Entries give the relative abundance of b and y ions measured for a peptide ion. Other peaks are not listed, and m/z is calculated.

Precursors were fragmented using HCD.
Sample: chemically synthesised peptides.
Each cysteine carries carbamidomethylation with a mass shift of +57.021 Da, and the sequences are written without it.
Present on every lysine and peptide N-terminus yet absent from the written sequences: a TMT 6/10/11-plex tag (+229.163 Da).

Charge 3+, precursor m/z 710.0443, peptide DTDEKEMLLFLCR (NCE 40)
175.119 98 y(1)
335.150 14 y(2)
345.197 68 b(1)
446.245 14 b(2)
448.234 11 y(3)
524.290 18 b(5)^2+
561.272 79 b(3)
588.811 75 b(6)^2+
595.302 21 y(4)
654.331 91 b(7)^2+
690.314 22 b(4)
708.386 19 y(5)
710.873 100 b(8)^2+
719.909 10 y(9)^2+
767.415 74 b(9)^2+
784.431 42 y(10)^2+
821.470 17 y(6)
840.950 19 b(10)^2+
841.944 13 y(11)^2+
892.468 17 y(12)^2+
952.511 18 y(7)
977.507 14 b(12)^2+
1081.553 7 y(8)

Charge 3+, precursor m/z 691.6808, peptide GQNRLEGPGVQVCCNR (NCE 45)
175.119 100 y(1)
287.192 22 b(1)
289.162 6 y(2)
343.201 12 b(4)^2+
415.250 16 b(2)
449.193 8 y(3)
464.264 11 b(6)^2+
492.775 6 b(7)^2+
529.293 13 b(3)
569.812 41 b(9)^2+
609.223 17 y(4)
619.346 18 b(10)^2+
683.375 32 b(11)^2+
685.394 4 b(4)
708.292 11 y(5)
798.478 4 b(5)
836.350 13 y(6)
927.521 8 b(6)
984.542 5 b(7)
992.440 11 y(8)
1089.493 10 y(9)
1146.514 23 y(10)
1275.557 8 y(11)

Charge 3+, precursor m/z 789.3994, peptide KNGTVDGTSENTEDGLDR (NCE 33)
175.119 31 y(1)
290.146 3 y(2)
351.239 3 b(2)^2+
379.750 2 b(3)^2+
430.274 17 b(4)^2+
460.251 46 y(4)
479.808 19 b(5)^2+
537.321 100 b(6)^2+
565.832 9 b(7)^2+
575.278 10 y(5)
587.428 2 b(1)
616.356 13 b(8)^2+
659.872 6 b(9)^2+
704.321 5 y(6)
724.393 15 b(10)^2+
781.415 15 b(11)^2+
805.369 6 y(7)
831.939 5 b(12)^2+
896.460 6 b(13)^2+
953.973 26 b(14)^2+
958.609 2 b(5)
1048.454 3 y(9)
1073.635 3 b(6)
1096.540 14 b(17)^2+
1135.486 6 y(10)
1293.555 19 y(12)
1408.582 4 y(13)

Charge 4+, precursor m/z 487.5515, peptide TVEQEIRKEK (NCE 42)
253.163 7 y(2)^2+
288.197 5 y(3)^3+
331.218 70 b(1)
340.231 6 y(4)^3+
376.276 51 y(1)
377.925 67 y(5)^3+
430.286 90 b(2)
431.792 45 y(3)^2+
463.626 23 y(7)^3+
505.318 32 y(2)
539.663 9 y(9)^3+
543.311 7 b(7)^2+
559.329 100 b(3)
566.384 5 y(5)^2+
687.387 52 b(4)
759.456 14 y(8)^2+
816.430 62 b(5)

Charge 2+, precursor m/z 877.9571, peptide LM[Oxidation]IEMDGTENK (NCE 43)
343.254 100 b(1)
376.276 43 y(1)
490.319 39 y(2)
619.361 19 y(3)
720.409 7 y(4)
732.416 4 b(4)
777.430 43 y(5)
892.457 9 y(6)
1023.498 7 y(7)
1152.540 5 y(8)
1265.625 2 y(9)

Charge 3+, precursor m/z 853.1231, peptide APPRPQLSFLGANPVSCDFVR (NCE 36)
175.119 41 y(1)
274.187 4 y(2)
301.207 64 b(1)
326.211 14 b(4)^2+
374.737 3 b(5)^2+
398.260 5 b(2)
421.256 68 y(3)
438.766 5 b(6)^2+
490.237 12 y(8)^2+
495.308 4 b(7)^2+
536.283 7 y(4)
538.824 10 b(8)^2+
547.258 2 y(9)^2+
612.359 22 b(9)^2+
651.414 4 b(4)
668.901 21 b(10)^2+
696.313 7 y(5)
697.411 38 b(11)^2+
732.930 36 b(12)^2+
783.345 35 y(6)
789.951 100 b(13)^2+
838.478 9 b(14)^2+
882.414 13 y(7)
888.012 13 b(15)^2+
931.528 5 b(16)^2+
979.467 68 y(8)
1032.028 2 y(18)^2+
1069.057 26 b(18)^2+
1080.555 4 y(19)^2+
1093.510 19 y(9)
1129.081 69 y(20)^2+
1142.591 4 b(19)^2+
1192.125 14 b(20)^2+
1221.568 41 y(11)
1334.652 13 y(12)
1393.815 4 b(11)
1464.852 5 b(12)
1481.721 6 y(13)
1568.753 8 y(14)
1578.895 11 b(13)
1681.837 2 y(15)
1906.948 7 y(17)

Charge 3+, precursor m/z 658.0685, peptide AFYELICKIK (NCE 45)
301.207 73 b(1)
376.276 57 y(1)
423.812 3 y(3)^2+
448.276 55 b(2)
489.360 29 y(2)
503.828 8 y(4)^2+
560.370 4 y(5)^2+
611.339 37 b(3)
616.912 6 y(6)^2+
681.433 2 y(7)^2+
740.382 100 b(4)
762.965 3 y(8)^2+
836.499 4 y(9)^2+
846.618 6 y(3)
853.466 52 b(5)
966.550 22 b(6)
1006.648 18 y(4)
1119.732 8 y(5)
1126.580 7 b(7)
1232.817 5 y(6)
1361.859 3 y(7)
1524.922 2 y(8)

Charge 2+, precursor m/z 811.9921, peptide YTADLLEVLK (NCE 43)
376.276 56 y(1)
393.234 40 b(1)
489.360 34 y(2)
494.281 24 b(2)
565.318 11 b(3)
588.428 21 y(3)
680.345 100 b(4)
717.471 14 y(4)
793.429 41 b(5)
830.555 9 y(5)
906.513 22 b(6)
943.639 10 y(6)
1035.556 31 b(7)
1058.666 3 y(7)
1129.703 3 y(8)
1134.624 9 b(8)
1230.751 3 y(9)
1247.708 2 b(9)

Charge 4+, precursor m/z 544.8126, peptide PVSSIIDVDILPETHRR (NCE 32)
175.119 22 y(1)
285.167 6 y(4)^2+
331.220 5 y(2)
398.215 30 y(6)^2+
426.291 15 b(2)
454.757 15 y(7)^2+
468.279 3 y(3)
511.299 63 y(8)^2+
513.323 23 b(3)
555.309 3 y(14)^3+
568.812 56 y(9)^2+
600.355 100 b(4)
618.346 66 y(10)^2+
675.860 99 y(11)^2+
713.440 66 b(5)
732.402 42 y(12)^2+
795.422 20 y(6)
826.524 6 b(6)
832.460 3 y(14)^2+
908.506 3 y(7)
941.551 19 b(7)

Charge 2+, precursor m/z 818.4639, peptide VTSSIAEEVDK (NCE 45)
329.239 69 b(1)
376.276 100 y(1)
430.286 35 b(2)
491.303 14 y(2)
517.318 33 b(3)
590.371 14 y(3)
604.350 67 b(4)
717.434 23 b(5)
719.414 8 y(4)
788.472 15 b(6)
848.456 7 y(5)
917.514 16 b(7)
919.493 8 y(6)

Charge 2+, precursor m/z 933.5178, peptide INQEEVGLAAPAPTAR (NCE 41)
175.119 100 y(1)
246.156 17 y(2)
343.254 92 b(1)
347.204 3 y(3)
444.257 43 y(4)
457.297 69 b(2)
515.294 9 y(5)
585.356 51 b(3)
612.346 62 y(6)
683.383 35 y(7)
714.398 68 b(4)
754.421 31 y(8)
843.441 98 b(5)
867.505 12 y(9)
942.509 35 b(6)
999.531 93 b(7)
1023.595 37 y(11)
1112.615 41 b(8)
1152.637 30 y(12)
1183.652 25 b(9)
1254.689 12 b(10)
1281.680 16 y(13)
1409.738 10 y(14)
1523.781 23 y(15)
1691.917 6 b(15)

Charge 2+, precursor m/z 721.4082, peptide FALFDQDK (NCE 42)
376.276 100 y(1)
377.239 73 b(1)
448.276 85 b(2)
491.303 13 y(2)
561.360 40 b(3)
619.361 32 y(3)
708.428 9 b(4)
734.388 12 y(4)
823.455 29 b(5)
881.457 11 y(5)
951.514 3 b(6)
994.541 6 y(6)
1065.578 7 y(7)
1066.541 9 b(7)

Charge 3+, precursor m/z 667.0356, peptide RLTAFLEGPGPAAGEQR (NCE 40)
175.119 40 y(1)
193.639 8 b(1)^2+
250.181 1 b(2)^2+
300.705 8 b(3)^2+
303.178 75 y(2)
336.224 24 b(4)^2+
364.688 36 y(7)^2+
386.271 14 b(1)
393.199 3 y(8)^2+
409.758 76 b(5)^2+
432.220 4 y(3)
441.725 13 y(9)^2+
466.300 42 b(6)^2+
470.236 2 y(10)^2+
489.242 40 y(4)
499.355 2 b(2)
530.821 45 b(7)^2+
559.332 47 b(8)^2+
560.279 62 y(5)
600.403 6 b(3)
607.858 8 b(9)^2+
631.316 56 y(6)
636.369 29 b(10)^2+
671.440 25 b(4)
684.896 3 b(11)^2+
720.414 8 b(12)^2+
728.369 78 y(7)
755.933 2 b(13)^2+
785.390 100 y(8)
818.509 53 b(5)
882.443 44 y(9)
912.994 1 b(16)^2+
931.593 17 b(6)
939.464 58 y(10)
1060.635 28 b(7)
1068.507 22 y(11)
1117.657 28 b(8)
1181.591 5 y(12)
1214.709 1 b(9)
1271.731 8 b(10)
1328.659 1 y(13)
1399.696 1 y(14)